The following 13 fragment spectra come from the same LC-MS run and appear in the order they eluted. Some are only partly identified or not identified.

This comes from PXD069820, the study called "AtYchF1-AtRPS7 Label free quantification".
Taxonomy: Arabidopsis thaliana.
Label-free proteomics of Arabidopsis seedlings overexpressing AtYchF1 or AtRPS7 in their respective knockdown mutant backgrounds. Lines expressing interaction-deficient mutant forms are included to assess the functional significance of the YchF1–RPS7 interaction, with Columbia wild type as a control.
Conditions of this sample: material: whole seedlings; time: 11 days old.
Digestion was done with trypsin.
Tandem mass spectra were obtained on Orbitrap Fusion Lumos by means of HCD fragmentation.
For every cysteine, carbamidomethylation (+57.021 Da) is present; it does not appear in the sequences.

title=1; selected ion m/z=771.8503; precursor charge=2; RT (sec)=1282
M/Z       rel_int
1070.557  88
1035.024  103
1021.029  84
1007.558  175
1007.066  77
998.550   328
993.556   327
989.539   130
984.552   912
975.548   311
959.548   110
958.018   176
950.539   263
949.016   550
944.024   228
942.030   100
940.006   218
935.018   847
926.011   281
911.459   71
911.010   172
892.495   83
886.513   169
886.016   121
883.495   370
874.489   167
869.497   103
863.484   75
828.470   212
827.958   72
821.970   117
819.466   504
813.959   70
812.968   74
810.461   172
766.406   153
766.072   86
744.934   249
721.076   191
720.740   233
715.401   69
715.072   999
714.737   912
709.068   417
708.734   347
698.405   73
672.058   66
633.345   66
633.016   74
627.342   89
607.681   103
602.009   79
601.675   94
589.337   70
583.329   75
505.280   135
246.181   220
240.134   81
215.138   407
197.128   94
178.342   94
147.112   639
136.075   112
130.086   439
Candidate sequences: no peptide assigned

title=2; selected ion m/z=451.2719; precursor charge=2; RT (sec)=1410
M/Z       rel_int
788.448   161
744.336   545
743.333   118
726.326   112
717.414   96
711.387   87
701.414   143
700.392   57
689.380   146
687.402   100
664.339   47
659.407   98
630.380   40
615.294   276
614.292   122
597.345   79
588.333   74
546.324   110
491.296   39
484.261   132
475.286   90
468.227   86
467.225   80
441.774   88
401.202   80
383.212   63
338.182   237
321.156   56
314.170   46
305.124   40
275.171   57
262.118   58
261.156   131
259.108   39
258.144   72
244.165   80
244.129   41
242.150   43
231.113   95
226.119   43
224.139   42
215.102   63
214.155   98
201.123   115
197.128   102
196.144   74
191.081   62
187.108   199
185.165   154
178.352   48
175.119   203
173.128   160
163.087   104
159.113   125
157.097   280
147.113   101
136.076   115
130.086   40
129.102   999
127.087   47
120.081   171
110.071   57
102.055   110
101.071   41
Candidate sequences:
#1 LSAELIQK | probable, 90%
Interpreted peaks: 101.071 imm Q, 102.055 imm E, 129.102 y1-H2O, 130.086 y1-NH3, 147.113 y1, 173.128 a2, 201.123 b2, 244.165 a3, 258.144 y2-NH3, 275.171 y2, 401.202 b4, 630.380 y5, 701.414 y6, 788.448 y7

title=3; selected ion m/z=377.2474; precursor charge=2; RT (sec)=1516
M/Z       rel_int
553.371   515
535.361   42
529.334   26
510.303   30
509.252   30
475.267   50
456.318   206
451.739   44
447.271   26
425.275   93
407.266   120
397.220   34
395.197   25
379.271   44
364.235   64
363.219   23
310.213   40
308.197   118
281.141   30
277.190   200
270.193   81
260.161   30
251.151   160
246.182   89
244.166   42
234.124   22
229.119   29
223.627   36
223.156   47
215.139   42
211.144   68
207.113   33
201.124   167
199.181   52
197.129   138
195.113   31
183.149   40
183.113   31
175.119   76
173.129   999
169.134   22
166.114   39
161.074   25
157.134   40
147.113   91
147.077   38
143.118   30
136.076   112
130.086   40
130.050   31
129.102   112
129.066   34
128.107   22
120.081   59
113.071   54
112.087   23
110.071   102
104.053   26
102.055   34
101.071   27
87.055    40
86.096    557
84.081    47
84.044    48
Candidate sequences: unassigned

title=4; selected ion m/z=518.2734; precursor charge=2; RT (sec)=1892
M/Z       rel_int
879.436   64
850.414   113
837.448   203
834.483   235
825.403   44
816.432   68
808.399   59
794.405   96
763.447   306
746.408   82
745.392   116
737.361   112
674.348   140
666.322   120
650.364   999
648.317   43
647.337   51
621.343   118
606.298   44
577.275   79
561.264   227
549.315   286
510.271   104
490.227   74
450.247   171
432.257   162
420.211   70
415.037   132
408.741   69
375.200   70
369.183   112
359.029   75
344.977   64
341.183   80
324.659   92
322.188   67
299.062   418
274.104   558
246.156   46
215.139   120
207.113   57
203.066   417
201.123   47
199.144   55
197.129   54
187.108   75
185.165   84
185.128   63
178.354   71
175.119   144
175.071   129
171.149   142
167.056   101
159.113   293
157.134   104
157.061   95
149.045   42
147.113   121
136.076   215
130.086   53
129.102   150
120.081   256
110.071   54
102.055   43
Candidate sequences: no peptide assigned
Part of the spectrum fits: SDALTVQFR/2 at m/z 518.77, with 175.119 y1, 203.066 b2, 274.104 b3, 322.188 y2, 450.247 y3, 549.315 y4, 650.364 y5, 763.447 y6, 834.483 y7

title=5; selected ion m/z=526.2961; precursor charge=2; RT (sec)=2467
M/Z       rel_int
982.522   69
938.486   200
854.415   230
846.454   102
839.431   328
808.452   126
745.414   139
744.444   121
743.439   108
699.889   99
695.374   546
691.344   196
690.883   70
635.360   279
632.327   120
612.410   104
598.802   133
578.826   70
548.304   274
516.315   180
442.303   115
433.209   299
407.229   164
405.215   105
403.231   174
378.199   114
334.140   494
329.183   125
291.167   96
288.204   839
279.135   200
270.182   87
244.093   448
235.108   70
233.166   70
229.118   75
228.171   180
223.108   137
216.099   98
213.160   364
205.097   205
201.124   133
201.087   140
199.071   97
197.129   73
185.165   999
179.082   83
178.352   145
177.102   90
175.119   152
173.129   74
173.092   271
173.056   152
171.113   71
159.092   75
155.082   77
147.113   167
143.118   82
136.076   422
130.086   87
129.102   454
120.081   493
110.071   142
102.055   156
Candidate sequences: unidentified

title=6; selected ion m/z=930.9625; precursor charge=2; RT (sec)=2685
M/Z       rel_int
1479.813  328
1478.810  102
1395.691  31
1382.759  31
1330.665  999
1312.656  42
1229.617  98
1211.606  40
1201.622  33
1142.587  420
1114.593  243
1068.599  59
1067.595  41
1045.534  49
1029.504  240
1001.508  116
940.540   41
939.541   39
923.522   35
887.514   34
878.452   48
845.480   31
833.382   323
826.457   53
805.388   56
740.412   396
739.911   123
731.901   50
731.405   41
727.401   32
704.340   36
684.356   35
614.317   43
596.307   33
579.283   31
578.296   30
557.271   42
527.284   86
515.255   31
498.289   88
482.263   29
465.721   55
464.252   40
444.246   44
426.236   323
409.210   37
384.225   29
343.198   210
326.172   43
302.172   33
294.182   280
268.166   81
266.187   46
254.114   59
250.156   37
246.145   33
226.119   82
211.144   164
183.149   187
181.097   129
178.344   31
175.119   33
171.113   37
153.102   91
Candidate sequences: not identified
Part of the spectrum fits: AVPIPGSGLQLTNISHVR/2 at m/z 930.03, with 171.113 b2, 175.119 y1, 268.166 b3, 826.457 y7, 939.541 y8, 1067.595 y9, 1478.810 y14

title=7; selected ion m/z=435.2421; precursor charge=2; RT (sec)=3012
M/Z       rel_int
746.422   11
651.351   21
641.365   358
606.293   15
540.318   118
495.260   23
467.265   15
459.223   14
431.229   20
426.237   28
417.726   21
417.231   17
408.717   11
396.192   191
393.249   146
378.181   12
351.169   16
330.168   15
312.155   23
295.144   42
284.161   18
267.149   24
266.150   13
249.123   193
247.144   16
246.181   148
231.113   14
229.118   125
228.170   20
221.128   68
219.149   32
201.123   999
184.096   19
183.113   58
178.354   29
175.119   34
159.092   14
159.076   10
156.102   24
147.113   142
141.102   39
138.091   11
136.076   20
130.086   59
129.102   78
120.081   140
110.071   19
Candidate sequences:
#1 DLTFFVK | probable, 90%
Interpreted peaks: 120.081 imm F, 129.102 y1-H2O, 130.086 y1-NH3, 147.113 y1, 201.123 a2, 219.149 internal FV-CO, 221.128 internal TF-CO, 228.170 y2-H2O, 229.118 b2, 231.113 internal TF-H2O, 246.181 y2, 247.144 internal FV, 249.123 internal TF, 267.149 internal FF-CO, 295.144 internal FF, 312.155 b3-H2O, 330.168 b3, 378.181 internal TFF-H2O, 393.249 y3, 396.192 internal TFF, 426.237 parent-H2O++, 459.223 b4-H2O, 495.260 internal TFFV, 540.318 y4, 606.293 b5-H2O, 641.365 y5

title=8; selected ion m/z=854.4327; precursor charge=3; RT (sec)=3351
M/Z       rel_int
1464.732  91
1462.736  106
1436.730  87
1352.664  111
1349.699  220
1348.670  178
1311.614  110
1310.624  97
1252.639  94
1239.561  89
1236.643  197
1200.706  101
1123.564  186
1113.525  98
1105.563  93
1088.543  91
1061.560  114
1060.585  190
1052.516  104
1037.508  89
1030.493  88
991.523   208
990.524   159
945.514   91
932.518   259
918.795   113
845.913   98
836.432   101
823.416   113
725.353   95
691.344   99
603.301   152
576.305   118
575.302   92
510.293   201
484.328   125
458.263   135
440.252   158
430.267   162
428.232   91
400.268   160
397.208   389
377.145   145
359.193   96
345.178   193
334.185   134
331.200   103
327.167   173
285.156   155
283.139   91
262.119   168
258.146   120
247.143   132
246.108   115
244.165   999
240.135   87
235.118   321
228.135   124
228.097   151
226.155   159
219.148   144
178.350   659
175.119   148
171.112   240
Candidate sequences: unknown

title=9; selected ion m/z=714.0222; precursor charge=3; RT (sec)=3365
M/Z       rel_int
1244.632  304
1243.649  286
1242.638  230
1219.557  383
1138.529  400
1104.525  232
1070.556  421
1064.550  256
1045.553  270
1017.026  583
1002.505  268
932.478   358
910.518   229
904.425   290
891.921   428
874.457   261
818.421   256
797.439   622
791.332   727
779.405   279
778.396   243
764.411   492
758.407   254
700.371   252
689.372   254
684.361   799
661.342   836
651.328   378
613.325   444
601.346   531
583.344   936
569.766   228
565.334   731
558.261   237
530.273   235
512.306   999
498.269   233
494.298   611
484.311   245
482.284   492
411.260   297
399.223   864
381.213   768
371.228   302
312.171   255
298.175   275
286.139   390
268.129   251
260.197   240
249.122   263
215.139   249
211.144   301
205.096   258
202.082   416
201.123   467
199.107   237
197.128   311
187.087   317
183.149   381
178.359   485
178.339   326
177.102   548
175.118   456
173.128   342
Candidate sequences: no peptide assigned

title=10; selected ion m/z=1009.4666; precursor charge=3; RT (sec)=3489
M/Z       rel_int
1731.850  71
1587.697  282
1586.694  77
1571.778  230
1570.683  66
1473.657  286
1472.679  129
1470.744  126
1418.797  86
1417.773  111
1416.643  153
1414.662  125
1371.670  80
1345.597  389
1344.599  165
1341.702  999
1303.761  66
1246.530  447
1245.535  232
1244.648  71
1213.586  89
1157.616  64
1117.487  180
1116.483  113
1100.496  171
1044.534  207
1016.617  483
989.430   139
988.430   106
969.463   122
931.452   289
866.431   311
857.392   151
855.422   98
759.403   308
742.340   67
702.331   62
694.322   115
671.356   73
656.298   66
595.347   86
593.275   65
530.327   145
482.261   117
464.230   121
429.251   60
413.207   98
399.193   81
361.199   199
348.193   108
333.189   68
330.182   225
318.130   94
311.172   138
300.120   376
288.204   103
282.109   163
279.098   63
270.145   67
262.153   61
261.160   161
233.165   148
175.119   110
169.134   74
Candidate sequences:
#1 YDESAGDPSYPIPPGFQFDKLPEDWR | uncertain, 60%
Interpreted peaks: 175.119 y1, 279.098 b2, 361.199 y2, 866.431 y14++, 1731.850 y14
Likely co-fragmented peptide: DTTLNGAVEQMYTEMASR/2 at m/z 1008.96, with 262.153 y2, 318.130 b3, 333.189 y3, 464.230 y4, 593.275 y5, 694.322 y6, 988.430 y8, 1116.483 y9, 1245.535 y10, 1344.599 y11, 1586.694 y14

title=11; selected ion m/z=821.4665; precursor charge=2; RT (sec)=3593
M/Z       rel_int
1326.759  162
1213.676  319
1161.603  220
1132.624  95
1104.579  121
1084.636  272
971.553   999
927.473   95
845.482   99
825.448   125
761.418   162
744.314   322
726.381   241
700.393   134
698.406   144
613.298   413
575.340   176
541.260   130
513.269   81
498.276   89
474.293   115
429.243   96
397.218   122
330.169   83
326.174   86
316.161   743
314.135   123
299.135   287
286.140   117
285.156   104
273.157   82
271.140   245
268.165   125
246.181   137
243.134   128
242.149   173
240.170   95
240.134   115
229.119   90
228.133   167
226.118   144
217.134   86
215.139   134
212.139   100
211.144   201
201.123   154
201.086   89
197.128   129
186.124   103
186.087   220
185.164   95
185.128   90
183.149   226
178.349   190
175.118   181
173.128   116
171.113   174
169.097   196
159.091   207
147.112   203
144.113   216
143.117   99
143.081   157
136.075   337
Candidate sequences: unidentified

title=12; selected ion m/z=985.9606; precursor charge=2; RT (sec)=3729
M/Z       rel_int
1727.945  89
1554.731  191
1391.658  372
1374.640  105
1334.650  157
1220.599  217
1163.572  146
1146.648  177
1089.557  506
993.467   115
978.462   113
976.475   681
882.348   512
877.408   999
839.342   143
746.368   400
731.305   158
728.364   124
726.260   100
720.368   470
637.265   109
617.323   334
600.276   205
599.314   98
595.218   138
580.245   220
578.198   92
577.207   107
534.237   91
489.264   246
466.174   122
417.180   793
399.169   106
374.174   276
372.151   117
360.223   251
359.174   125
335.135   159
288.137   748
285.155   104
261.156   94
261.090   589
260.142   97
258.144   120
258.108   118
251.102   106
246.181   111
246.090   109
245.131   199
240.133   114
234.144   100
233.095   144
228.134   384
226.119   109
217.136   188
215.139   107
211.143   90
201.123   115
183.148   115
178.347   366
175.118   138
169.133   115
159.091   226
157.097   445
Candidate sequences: none found

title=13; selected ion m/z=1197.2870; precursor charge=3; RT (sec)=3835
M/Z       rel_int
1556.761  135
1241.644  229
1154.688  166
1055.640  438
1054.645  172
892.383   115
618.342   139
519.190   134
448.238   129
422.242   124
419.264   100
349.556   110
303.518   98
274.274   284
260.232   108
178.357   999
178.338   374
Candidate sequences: no confident match